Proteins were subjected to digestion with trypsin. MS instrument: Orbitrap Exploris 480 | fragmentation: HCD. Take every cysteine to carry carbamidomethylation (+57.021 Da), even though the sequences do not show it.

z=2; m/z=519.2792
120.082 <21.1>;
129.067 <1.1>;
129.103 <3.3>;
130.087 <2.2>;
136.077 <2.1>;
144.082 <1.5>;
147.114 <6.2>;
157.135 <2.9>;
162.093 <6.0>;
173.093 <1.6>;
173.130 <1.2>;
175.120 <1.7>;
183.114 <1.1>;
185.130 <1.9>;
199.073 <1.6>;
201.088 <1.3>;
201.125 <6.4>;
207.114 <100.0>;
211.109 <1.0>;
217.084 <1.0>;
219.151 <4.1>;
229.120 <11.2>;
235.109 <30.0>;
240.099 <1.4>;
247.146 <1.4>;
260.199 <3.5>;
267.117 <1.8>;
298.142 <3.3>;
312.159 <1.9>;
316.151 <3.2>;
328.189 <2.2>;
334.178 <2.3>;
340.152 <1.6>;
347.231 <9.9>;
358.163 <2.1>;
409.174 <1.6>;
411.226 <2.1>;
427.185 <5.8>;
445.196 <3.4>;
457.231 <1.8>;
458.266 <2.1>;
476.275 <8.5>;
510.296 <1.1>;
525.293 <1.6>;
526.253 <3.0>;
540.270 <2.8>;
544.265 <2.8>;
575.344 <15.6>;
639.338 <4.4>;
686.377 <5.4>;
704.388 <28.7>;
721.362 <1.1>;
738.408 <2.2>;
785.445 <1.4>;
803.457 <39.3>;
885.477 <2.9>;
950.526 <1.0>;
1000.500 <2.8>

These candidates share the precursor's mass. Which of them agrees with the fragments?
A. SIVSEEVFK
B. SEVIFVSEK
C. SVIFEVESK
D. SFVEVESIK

Option: D; peptide: SFVEVESIK. The b and y ion matches total 3 for A, 4 for B, 2 for C and 10 for D.

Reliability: 99%
Explained peaks:
120.082,immonium F
129.103,y(1)-H2O
130.087,y(1)-NH3
147.114,y(1)
173.130,internal SI-CO
183.114,internal SI-H2O
199.073,internal ES-H2O
201.125,internal SI
207.114,a(2)
211.109,internal VE-H2O
217.084,internal ES
219.151,internal FV-CO
229.120,internal VE
235.109,b(2)
247.146,internal FV
260.199,y(2)
298.142,internal VES-H2O
316.151,internal VES
328.189,internal VEV
334.178,b(3)
340.152,internal EVE-H2O
347.231,y(3)
358.163,internal EVE
445.196,internal EVES
457.231,internal VEVE
458.266,y(4)-H2O
476.275,y(4)
575.344,y(5)
686.377,y(6)-H2O
704.388,y(6)
785.445,y(7)-H2O
803.457,y(7)
950.526,y(8)